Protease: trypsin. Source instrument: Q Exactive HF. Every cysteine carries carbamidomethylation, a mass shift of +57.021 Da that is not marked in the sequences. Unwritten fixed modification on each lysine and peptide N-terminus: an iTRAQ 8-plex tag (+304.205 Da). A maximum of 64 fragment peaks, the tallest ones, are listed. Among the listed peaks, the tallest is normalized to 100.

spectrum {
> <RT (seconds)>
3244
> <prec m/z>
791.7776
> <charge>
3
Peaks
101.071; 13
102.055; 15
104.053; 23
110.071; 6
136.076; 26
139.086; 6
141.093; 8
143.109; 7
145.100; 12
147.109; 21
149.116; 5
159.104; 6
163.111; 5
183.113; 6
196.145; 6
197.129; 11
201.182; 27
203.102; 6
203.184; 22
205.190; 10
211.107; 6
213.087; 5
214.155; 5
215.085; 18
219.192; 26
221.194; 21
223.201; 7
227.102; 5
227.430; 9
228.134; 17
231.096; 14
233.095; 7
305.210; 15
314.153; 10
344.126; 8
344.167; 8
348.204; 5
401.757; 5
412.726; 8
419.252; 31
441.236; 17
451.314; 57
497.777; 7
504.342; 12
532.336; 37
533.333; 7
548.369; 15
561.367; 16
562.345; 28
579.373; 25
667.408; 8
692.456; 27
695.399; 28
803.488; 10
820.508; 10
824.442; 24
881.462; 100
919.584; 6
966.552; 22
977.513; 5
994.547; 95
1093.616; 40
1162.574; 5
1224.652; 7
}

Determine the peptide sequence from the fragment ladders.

From precursor m/z 791.7776 and charge 3+, the neutral mass comes to 2372.311 Da.

y series, C-terminal end first, starting from the mass of water plus a proton (19.018):
y1 451.314: +432.296 = K(+304.21)
y2 579.373: +128.059 = Q
y3 692.456: +113.083 = L/I
y4 820.508: +128.052 = Q
y5 919.584: +99.076 = V
What remains between the final y ion and the whole peptide (MH+)? 1453.73 = a gap, left open

b ions in order from the N-terminus, measured from a proton (1.007):
b1 419.252: +418.245 = N with the terminal +304.21
b2 532.336: +113.084 = L/I
b3 695.399: +163.063 = Y
b4 824.442: +129.043 = E
b5 881.462: +57.020 = G
b6 994.547: +113.085 = L/I
b7 1093.616: +99.069 = V
b8 1224.652: +131.036 = M

From b 1224.652, y 919.584 and the neutral mass: 230.09 = a gap that could be E + T, or M + V

Sequence with mass gaps: NLYEGLVM{230.09}VQLQK. L stands for leucine or isoleucine, which have the same mass.

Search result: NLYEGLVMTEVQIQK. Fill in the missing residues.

230.09: TE, 230.090 by calculation
Whole peptide: calculated 2372.323 Da, measured 2372.311.

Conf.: confident
Ions assigned: {"101.071": "immonium Q", "102.055": "immonium E", "104.053": "immonium M", "136.076": "immonium Y", "203.102": "internal TE-CO", "213.087": "internal TE-H2O", "215.085": "internal MT-H2O", "228.134": "internal VQ", "231.096": "internal TE", "233.095": "internal MT", "305.210": "intact tag", "419.252": "b1", "451.314": "y1", "504.342": "a2", "532.336": "b2", "561.367": "y2-H2O", "562.345": "y2-NH3", "579.373": "y2", "667.408": "a3", "692.456": "y3", "695.399": "b3", "803.488": "y4-NH3", "820.508": "y4", "824.442": "b4", "881.462": "b5", "919.584": "y5", "966.552": "a6", "977.513": "b6-NH3", "994.547": "b6", "1093.616": "b7", "1224.652": "b8"}